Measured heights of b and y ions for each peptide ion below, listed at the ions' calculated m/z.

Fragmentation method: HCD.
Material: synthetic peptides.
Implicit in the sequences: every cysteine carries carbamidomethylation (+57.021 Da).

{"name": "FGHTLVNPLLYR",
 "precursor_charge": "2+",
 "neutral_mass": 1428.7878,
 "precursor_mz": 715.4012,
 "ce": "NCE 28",
 "x": [175.119, 338.182, 342.156, 443.204, 451.266, 556.288, 564.350, 613.356, 641.867, 655.356, 661.403, 769.399, 775.446, 874.515, 979.536, 987.599, 1088.646, 1092.620, 1225.705, 1255.683],
 "intensity": [9, 11, 62, 36, 9, 36, 2, 100, 18, 30, 43, 13, 74, 92, 3, 76, 94, 4, 2, 3],
 "ion": ["y1", "y2", "b3", "b4", "y3", "b5", "y4", "y10^2+", "y11^2+", "b6", "y5", "b7", "y6", "y7", "b9", "y8", "y9", "b10", "y10", "b11"]}

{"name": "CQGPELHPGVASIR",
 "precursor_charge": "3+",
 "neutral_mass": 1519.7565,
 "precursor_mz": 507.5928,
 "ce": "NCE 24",
 "x": [175.119, 289.096, 346.118, 350.211, 411.682, 418.741, 446.272, 475.283, 539.804, 572.213, 588.330, 602.362, 616.841, 680.870, 685.297, 699.415, 822.356, 836.474],
 "intensity": [2, 20, 6, 26, 12, 5, 3, 9, 2, 3, 19, 4, 100, 3, 4, 34, 7, 3],
 "ion": ["y1", "b2", "b3", "y7^2+", "b7^2+", "y8^2+", "y4", "y9^2+", "y10^2+", "b5", "y11^2+", "y6", "y12^2+", "y13^2+", "b6", "y7", "b7", "y8"]}

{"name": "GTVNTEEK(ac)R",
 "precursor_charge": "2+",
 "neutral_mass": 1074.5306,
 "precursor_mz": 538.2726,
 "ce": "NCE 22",
 "x": [159.076, 175.119, 258.145, 345.224, 372.188, 409.704, 459.238, 473.235, 474.267, 509.762, 602.278, 603.310, 704.357, 731.321, 818.400, 901.426, 917.469],
 "intensity": [11, 13, 10, 10, 16, 13, 63, 11, 24, 7, 3, 46, 53, 2, 100, 6, 18],
 "ion": ["b2", "y1", "b3", "y2", "b4", "y6^2+", "y7^2+", "b5", "y3", "y8^2+", "b6", "y4", "y5", "b7", "y6", "b8", "y7"]}

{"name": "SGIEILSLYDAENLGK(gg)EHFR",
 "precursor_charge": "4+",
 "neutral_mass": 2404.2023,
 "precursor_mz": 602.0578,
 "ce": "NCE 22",
 "x": [145.061, 175.119, 258.145, 387.187, 438.890, 444.228, 477.232, 500.271, 500.770, 531.587, 557.791, 569.281, 588.289, 598.292, 613.356, 622.313, 635.987, 657.831, 673.681, 700.388, 715.345, 716.695, 754.390, 773.397, 796.876, 813.472, 853.418, 896.934, 953.476, 1010.018, 1091.562],
 "intensity": [4, 1, 15, 17, 2, 8, 6, 19, 3, 28, 12, 18, 3, 23, 14, 17, 25, 33, 15, 16, 93, 16, 7, 2, 100, 8, 24, 47, 18, 2, 2],
 "ion": ["b2", "y1", "b3", "b4", "y10^3+", "y6^2+", "y11^3+", "b5", "y7^2+", "y12^3+", "y8^2+", "y13^3+", "y4", "y14^3+", "b6", "y9^2+", "y15^3+", "y10^2+", "y16^3+", "b7", "y11^2+", "y17^3+", "y18^3+", "y19^3+", "y12^2+", "b8", "y13^2+", "y14^2+", "y15^2+", "y16^2+", "b10"]}

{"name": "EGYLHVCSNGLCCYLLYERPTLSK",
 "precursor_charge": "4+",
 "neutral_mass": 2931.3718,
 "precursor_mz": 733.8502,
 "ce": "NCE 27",
 "x": [147.113, 234.145, 497.272, 514.938, 545.329, 553.814, 559.240, 568.281, 600.278, 605.976, 610.356, 624.983, 691.888, 699.346, 701.430, 771.903, 824.061, 830.473, 851.918, 859.377, 861.755, 908.460, 916.110, 935.117, 936.971, 946.409, 993.536, 993.992, 1037.508, 1060.452, 1106.620, 1117.473, 1219.704, 1230.557, 1382.768],
 "intensity": [2, 4, 4, 2, 3, 7, 6, 25, 1, 3, 12, 1, 19, 2, 3, 43, 3, 3, 100, 2, 1, 7, 2, 2, 11, 1, 8, 3, 2, 1, 5, 7, 2, 2, 1],
 "ion": ["y1", "y2", "y8^2+", "y12^3+", "y5", "y9^2+", "b10^2+", "y13^3+", "b5", "y14^3+", "y10^2+", "y15^3+", "y11^2+", "b6", "y6", "y12^2+", "y20^3+", "y7", "y13^2+", "b7", "y21^3+", "y14^2+", "y22^3+", "y23^3+", "y15^2+", "b8", "y8", "y16^2+", "y17^2+", "b9", "y9", "b10", "y10", "b11", "y11"]}

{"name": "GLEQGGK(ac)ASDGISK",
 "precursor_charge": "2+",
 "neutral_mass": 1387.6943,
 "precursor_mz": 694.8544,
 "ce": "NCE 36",
 "x": [147.113, 171.113, 234.145, 300.155, 347.229, 404.250, 424.230, 428.214, 452.740, 485.235, 519.277, 542.257, 545.280, 606.309, 677.346, 712.362, 847.452, 904.473, 961.495, 1089.553, 1218.596],
 "intensity": [18, 84, 95, 23, 10, 82, 6, 3, 2, 4, 31, 4, 2, 79, 100, 1, 17, 32, 94, 10, 7],
 "ion": ["y1", "b2", "y2", "b3", "y3", "y4", "y8^2+", "b4", "y9^2+", "b5", "y5", "b6", "y11^2+", "y6", "y7", "b7", "y8", "y9", "y10", "y11", "y12"]}